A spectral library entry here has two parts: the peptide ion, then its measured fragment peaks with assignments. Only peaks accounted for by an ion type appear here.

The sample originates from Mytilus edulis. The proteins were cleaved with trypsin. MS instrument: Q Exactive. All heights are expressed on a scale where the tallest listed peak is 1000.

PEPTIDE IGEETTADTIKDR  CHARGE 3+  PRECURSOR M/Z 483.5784
102.055|770 [immonium E];
143.117|298 [a2];
171.112|385 [b2];
175.118|1000 [y1];
418.238|416 [y3];
460.242|320 [y8(2+)];
510.766|254 [y9(2+)];
632.371|693 [y5];
668.321|304 [y12(2+)];
747.395|791 [y6];
818.433|802 [y7];
919.478|659 [y8];
1020.526|603 [y9]
Chance of being right: 99%